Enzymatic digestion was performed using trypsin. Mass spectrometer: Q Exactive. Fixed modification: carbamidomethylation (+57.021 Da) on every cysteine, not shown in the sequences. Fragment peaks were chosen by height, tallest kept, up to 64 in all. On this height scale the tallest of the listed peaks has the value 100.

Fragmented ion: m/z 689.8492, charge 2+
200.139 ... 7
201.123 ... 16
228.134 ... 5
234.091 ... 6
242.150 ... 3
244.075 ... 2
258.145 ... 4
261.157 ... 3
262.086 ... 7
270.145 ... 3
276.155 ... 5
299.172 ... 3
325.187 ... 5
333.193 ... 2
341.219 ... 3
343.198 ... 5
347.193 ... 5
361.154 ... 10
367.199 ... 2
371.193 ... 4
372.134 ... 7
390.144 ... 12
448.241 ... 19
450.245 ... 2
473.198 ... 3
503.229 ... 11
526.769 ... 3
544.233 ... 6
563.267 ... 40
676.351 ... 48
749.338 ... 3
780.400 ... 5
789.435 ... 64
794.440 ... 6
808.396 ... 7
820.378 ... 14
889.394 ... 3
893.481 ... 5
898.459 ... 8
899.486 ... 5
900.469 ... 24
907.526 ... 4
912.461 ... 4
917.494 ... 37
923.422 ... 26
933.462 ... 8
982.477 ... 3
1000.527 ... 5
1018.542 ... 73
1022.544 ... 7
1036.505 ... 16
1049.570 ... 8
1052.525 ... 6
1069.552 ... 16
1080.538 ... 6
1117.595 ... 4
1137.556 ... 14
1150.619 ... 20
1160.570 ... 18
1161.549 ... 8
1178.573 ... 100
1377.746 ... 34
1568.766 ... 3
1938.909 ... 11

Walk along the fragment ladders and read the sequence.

Precursor: m/z 689.8492; charge: 2+; neutral mass: 1377.684 Da.

y series from the C-terminal end, starting value H2O + H+ (19.018):
y2 276.155: +257.137 = perhaps E + K, or R + T (order unknown)
y3 347.193: +71.038 = A
y4 448.241: +101.048 = T
y5 563.267: +115.026 = D
y6 676.351: +113.084 = L/I
y7 789.435: +113.084 = L/I
y8 917.494: +128.059 = Q
y9 1018.542: +101.048 = T
y10 1178.573: +160.031 = C(+57.02)
Remaining mass between the last y ion and MH+: 200.12 = perhaps L/I + S, or T + V (order unknown)

b ions read from the N-terminal end; the starting point is a proton (1.007):
b2 201.123: +200.116 = perhaps L/I + S, or T + V (order unknown)
b3 361.154: +160.031 = C(+57.02)

So far the sequence reads [200.116]CTQLLDTA[257.137], with masses in place of the unread parts. L = Leu or Ile.

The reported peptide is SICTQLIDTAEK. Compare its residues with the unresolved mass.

200.116: SI, 200.116 by calculation
257.137: EK, 257.138 by calculation
The whole peptide comes to 1377.681 Da, against 1377.684 measured.

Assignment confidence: 0.99
Peak assignments: y2 at 276.16; y3 at 347.19; y4 at 448.24; y5 at 563.27; y6 at 676.35; y7 at 789.44; y8 at 917.49; y9 at 1018.54; y10 at 1178.57; b2 at 201.12; b3 at 361.15; y2-H2O at 258.15; y8-H2O at 899.49; y8-NH3 at 900.47; y8-H2O(2+) at 450.25; y9-H2O at 1000.53; y10-H2O at 1160.57; y10-NH3 at 1161.55; internal CT-CO at 234.09; internal CT-H2O at 244.08; internal CT at 262.09; internal CTQ-H2O at 372.13; internal CTQ at 390.14; internal ICTQ at 503.23
Probably co-isolated: GALTIDNENYLR/2 at m/z 689.85, with b3 at 242.15; b4 at 343.20; y6 at 808.40; y7 at 923.42; y8 at 1036.51; y9 at 1137.56